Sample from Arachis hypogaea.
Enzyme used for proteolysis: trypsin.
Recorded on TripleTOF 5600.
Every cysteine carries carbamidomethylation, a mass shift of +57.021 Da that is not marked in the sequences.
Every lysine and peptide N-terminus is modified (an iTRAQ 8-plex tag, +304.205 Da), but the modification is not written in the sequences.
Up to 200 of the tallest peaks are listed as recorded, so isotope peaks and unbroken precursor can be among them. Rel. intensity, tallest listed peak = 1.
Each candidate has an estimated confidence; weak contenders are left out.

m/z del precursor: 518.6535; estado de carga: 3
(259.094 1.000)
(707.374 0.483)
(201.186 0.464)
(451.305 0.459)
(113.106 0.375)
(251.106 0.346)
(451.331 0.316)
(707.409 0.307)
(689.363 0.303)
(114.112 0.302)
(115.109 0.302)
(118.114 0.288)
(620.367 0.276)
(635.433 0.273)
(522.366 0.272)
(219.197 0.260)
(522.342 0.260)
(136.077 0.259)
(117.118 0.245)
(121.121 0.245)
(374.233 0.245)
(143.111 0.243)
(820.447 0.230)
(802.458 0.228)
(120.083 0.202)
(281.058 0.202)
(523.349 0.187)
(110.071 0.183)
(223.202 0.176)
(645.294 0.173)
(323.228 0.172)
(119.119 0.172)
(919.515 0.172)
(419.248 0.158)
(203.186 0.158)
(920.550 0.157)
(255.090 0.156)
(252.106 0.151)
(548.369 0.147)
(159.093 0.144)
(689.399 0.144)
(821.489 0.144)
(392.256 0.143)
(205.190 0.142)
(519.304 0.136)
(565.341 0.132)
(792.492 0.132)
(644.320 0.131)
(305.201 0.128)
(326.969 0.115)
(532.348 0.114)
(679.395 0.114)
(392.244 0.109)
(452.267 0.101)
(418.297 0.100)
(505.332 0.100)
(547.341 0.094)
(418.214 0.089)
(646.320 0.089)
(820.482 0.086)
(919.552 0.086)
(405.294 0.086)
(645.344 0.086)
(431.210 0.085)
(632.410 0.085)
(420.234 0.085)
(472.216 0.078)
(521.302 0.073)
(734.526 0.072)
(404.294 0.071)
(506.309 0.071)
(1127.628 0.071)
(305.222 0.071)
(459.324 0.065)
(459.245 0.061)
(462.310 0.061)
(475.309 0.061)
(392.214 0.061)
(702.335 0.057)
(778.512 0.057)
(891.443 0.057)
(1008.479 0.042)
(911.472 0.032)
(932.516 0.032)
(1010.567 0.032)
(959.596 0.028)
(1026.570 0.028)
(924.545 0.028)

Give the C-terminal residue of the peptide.
Lysine (K).

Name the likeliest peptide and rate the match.
* SIDSLVIAK (confidence 98%)

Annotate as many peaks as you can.
707.374 [b4] | 113.106 [tag reporter] | 451.331 [y1] | 689.363 [b4-H2O] | 114.112 [tag reporter] | 115.109 [tag reporter] | 118.114 [tag reporter] | 620.367 [b3] | 635.433 [y3] | 522.366 [y2] | 117.118 [tag reporter] | 121.121 [tag reporter] | 802.458 [b5-H2O] | 119.119 [tag reporter] | 679.395 [a4] | 392.244 [b1] | 505.332 [b2] | 820.482 [b5] | 919.552 [b6] | 734.526 [y4]

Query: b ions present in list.
b1, b2, b3, b4, b5 and b6.

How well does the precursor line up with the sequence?
The calculated m/z comes out at 518.6623, for an error of -16.9 ppm.

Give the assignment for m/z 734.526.
You are looking at y4 at m/z 734.526, which corresponds to the last 4 residues (VIAK), charge 1+.

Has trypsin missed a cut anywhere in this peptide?
Count: 0.